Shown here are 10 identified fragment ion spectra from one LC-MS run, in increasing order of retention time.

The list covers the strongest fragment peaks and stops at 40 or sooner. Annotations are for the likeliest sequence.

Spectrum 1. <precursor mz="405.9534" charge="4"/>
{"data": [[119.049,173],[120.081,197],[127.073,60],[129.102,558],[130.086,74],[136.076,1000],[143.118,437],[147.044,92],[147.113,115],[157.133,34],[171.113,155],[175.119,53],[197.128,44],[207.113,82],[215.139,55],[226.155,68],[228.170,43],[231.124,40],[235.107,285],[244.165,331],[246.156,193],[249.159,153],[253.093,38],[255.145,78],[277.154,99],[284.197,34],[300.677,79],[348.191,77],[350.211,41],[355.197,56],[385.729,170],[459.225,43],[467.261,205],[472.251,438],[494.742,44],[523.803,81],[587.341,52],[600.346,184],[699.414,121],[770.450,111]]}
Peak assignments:
147.113 y1 +K
244.165 y2 +P
587.341 y5 +LTE
129.102 y1-H2O
130.086 y1-NH3
226.155 y2-H2O
355.197 y3-H2O
120.081 imm. F
136.076 imm. Y
Assignment: YDFEHDKVLTEPK
Confidence: 90%
Apparently also in the isolation window: GLLYAVKPEAR/3 at m/z 406.24, with b2 171.113, y1 175.119, y2 246.156, b3 284.197, y4 472.251, y5 600.346, y6 699.414, y7 770.450

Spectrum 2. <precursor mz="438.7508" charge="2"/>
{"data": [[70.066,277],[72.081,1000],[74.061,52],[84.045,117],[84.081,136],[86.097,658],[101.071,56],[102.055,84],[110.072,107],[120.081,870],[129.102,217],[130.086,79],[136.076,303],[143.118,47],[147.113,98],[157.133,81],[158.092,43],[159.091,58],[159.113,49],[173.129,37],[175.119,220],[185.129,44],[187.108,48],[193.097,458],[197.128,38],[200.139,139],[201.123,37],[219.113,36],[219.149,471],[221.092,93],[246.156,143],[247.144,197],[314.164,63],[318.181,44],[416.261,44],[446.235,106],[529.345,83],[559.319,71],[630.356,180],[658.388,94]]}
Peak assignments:
175.119 y1 +R
246.156 y2 +A
446.235 y4 +AE
559.319 y5 +I
630.356 y6 +A
247.144 b2 +VF
318.181 b3 +A
158.092 y1-NH3
219.149 a2
157.133 int AI-CO
185.129 int AI
219.113 int FA
72.081 imm. V
84.045 imm. E-H2O
86.097 imm. L/I
102.055 imm. E
120.081 imm. F
Assignment: VFAIAEAR
Confidence: 99%

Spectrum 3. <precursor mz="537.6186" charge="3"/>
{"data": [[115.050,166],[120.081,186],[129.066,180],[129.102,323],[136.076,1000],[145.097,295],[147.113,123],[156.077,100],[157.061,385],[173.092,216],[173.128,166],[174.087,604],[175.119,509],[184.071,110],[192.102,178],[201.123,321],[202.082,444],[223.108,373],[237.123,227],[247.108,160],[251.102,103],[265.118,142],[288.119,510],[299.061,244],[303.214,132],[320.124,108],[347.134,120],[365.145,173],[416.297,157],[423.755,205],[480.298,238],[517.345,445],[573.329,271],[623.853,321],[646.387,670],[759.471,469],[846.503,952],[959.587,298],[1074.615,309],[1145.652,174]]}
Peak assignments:
175.119 y1 +R
303.214 y2 +K
416.297 y3 +L
517.345 y4 +T
646.387 y5 +E
759.471 y6 +L
846.503 y7 +S
423.755 y7^2
959.587 y8 +L
480.298 y8^2
1074.615 y9 +D
1145.652 y10 +A
573.329 y10^2
623.853 y11^2 +T
202.082 b2 +NS
365.145 b3 +Y
184.071 b2-H2O
347.134 b3-H2O
174.087 a2
145.097 int TA-CO
173.092 int TA
173.128 int LS-CO
201.123 int LS
223.108 int SY-CO
237.123 int YT-CO
247.108 int YT-H2O
251.102 int SY
265.118 int YT
288.119 int TAD
136.076 imm. Y
Assignment: NSYTADLSLETLKR
Confidence: 99%

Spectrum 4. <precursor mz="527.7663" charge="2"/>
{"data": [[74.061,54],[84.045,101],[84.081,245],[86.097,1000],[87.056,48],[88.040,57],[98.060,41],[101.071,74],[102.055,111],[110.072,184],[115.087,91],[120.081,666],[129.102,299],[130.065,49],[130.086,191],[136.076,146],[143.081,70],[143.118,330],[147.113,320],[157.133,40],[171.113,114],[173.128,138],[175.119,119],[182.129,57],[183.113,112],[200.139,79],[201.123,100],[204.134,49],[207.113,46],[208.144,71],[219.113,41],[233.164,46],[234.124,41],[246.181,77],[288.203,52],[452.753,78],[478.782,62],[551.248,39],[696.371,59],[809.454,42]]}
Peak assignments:
147.113 y1 +K
204.134 y2 +G
551.248 y5 +SEM
171.113 b2 +GI
129.102 y1-H2O
130.086 y1-NH3
143.118 a2
84.045 imm. E-H2O
84.081 imm. K-NH3
86.097 imm. L/I
102.055 imm. E
120.081 imm. F
Assignment: GIFSVSEMGK
Confidence: 90%

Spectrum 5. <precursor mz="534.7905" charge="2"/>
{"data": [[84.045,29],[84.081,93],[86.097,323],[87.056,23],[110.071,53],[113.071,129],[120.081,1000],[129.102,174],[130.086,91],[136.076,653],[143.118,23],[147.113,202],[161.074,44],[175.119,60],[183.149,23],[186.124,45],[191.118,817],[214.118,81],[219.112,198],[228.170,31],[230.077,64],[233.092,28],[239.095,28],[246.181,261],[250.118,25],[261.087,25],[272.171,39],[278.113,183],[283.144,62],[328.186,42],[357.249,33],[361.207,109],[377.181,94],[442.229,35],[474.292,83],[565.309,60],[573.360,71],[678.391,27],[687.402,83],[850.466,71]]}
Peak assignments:
147.113 y1 +K
246.181 y2 +V
361.207 y3 +D
474.292 y4 +I
573.360 y5 +V
687.402 y6 +N
850.466 y7 +Y
219.112 b2 +AF
129.102 y1-H2O
130.086 y1-NH3
228.170 y2-H2O
191.118 a2
186.124 int NV-CO
214.118 int NV
250.118 int YN-CO
278.113 int YN
328.186 int VID
377.181 int YNV
442.229 int NVID
84.081 imm. K-NH3
86.097 imm. L/I
87.056 imm. N
120.081 imm. F
136.076 imm. Y
Assignment: AFYNVIDVK
Confidence: 99%

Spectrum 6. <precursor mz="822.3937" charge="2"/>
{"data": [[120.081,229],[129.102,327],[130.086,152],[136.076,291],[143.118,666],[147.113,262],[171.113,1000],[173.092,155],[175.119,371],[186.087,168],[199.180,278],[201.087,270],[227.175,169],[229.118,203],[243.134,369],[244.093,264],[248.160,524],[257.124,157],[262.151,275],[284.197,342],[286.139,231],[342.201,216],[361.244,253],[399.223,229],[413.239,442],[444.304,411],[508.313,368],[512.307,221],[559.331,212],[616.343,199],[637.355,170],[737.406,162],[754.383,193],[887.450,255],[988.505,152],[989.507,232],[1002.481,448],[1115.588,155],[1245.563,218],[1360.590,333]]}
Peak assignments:
147.113 y1 +K
248.160 y2 +T
361.244 y3 +L
508.313 y4 +F
637.355 y5 +E
887.450 y7 +SY
1002.481 y8 +D
1245.563 y10 +DQ
1360.590 y11 +D
171.113 b2 +IG
284.197 b3 +I
399.223 b4 +D
129.102 y1-H2O
130.086 y1-NH3
143.118 a2
229.118 int ID
244.093 int DQ
286.139 int GID
120.081 imm. F
136.076 imm. Y
Assignment: IGIDDQDSYEFLTK
Confidence: 99%

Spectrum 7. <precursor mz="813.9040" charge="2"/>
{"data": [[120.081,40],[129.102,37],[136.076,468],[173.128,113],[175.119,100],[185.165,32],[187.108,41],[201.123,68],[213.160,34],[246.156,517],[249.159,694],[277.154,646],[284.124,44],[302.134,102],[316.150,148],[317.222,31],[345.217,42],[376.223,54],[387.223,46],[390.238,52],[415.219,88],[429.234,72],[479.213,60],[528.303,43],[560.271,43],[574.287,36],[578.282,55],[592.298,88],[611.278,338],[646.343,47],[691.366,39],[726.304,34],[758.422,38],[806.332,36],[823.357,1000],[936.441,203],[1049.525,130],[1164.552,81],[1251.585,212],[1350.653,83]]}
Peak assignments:
175.119 y1 +R
246.156 y2 +A
611.278 y5 +SYD
726.304 y6 +D
823.357 y7 +P
936.441 y8 +I
1049.525 y9 +L
1164.552 y10 +D
1251.585 y11 +S
1350.653 y12 +V
277.154 b2 +YL
376.223 b3 +V
578.282 b5 +SD
691.366 b6 +L
806.332 y7-NH3
560.271 b5-H2O
249.159 a2
185.165 int LV-CO
187.108 int VS
213.160 int LV
284.124 int VSD-H2O
302.134 int VSD
316.150 int SDL
415.219 int LVSD
429.234 int SDLI
136.076 imm. Y
Assignment: YLVSDLIPDSYDAR
Confidence: 99%

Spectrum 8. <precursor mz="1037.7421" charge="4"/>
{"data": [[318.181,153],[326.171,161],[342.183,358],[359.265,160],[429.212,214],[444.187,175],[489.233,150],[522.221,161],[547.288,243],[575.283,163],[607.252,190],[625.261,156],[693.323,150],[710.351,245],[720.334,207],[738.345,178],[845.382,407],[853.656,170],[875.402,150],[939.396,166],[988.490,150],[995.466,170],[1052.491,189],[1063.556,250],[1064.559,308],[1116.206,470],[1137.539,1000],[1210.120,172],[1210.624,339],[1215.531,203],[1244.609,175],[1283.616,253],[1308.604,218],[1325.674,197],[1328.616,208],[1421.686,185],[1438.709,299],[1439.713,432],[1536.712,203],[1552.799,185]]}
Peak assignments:
939.396 y7
1052.491 y8 +L
1308.604 y11 +ANA
1421.686 y12 +I
1536.712 y13 +D
1283.616 y23^2
1137.539 y30^3
318.181 b3 +FGI
575.283 b6 +EGA
738.345 b7 +Y
875.402 y7-CH4SO
988.490 y8-CH4SO
1244.609 y11-CH4SO
429.212 b4-H2O
720.334 b7-H2O
547.288 a6
710.351 a7
342.183 int PPF
Assignment: FGIEGAYPPFSWTEPSGELKGFDVDIANALC(+57.02)KEM(+15.99)EAR
Confidence: 90%
Apparently also in the isolation window: FTDSAINNFGSSWTWLVK/2 at m/z 1037.01, with y3 359.265, b5 522.221, y9 1063.556, y10 1210.624, y12 1438.709

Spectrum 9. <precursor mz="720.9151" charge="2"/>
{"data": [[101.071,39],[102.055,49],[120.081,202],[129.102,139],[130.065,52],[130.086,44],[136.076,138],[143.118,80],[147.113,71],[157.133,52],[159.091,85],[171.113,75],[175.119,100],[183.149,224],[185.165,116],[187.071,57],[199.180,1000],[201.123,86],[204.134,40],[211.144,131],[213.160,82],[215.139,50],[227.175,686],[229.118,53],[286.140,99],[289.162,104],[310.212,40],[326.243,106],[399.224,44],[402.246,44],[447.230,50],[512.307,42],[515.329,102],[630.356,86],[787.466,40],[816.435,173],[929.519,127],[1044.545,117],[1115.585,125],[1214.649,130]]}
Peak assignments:
289.162 y2 +RN
402.246 y3 +L
515.329 y4 +L
630.356 y5 +D
816.435 y6 +W
929.519 y7 +L
1044.545 y8 +D
1115.585 y9 +A
1214.649 y10 +V
227.175 b2 +II
326.243 b3 +V
512.307 b5 +AD
199.180 a2
143.118 int VA-CO
171.113 int VA
185.165 int IV-CO
187.071 int AD
201.123 int DL-CO
213.160 int IV
229.118 int DL
286.140 int VAD
399.224 int IVAD
159.091 imm. W
Assignment: IIVADLWDLLRN
Confidence: 99%

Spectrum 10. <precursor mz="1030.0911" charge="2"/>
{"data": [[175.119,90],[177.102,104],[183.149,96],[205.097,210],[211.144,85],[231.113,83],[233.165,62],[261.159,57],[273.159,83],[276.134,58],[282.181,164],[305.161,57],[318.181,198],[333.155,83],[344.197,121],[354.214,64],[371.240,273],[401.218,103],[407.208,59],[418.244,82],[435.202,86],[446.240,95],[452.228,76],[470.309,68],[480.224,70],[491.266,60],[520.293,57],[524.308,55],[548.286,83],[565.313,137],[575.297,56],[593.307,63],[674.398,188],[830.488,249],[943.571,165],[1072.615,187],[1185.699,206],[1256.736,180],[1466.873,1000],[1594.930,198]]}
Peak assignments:
175.119 y1 +R
371.240 y3 +PV
470.309 y4 +V
674.398 y6 +GF
830.488 y8 +GV
943.571 y9 +L
1072.615 y10 +E
1185.699 y11 +L
1256.736 y12 +A
1466.873 y14 +PL
1594.930 y16 +GA
205.097 b2 +GF
318.181 b3 +L
593.307 b6 +FGA
354.214 y3-NH3
575.297 b6-H2O
177.102 a2
565.313 a6
183.149 int PL-CO
211.144 int PL
233.165 int FL-CO
261.159 int FL
276.134 int FGA
282.181 int APL
344.197 int FVP
401.218 int GFVP
524.308 int PLALE
Assignment: GFLFGAPLALELGVGFVPVR
Confidence: 99%

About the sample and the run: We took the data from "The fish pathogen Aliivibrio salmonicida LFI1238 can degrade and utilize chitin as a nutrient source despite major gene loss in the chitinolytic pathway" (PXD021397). The sample was taken from Aliivibrio salmonicida LFI1238. Recorded for this sample: strain: LFI1238; medium: minimal medium with 1% beta-chitin as sole carbon source; time: mid-exponential phase. For digestion, trypsin was used. Tandem mass spectra were obtained on Q Exactive by means of HCD fragmentation.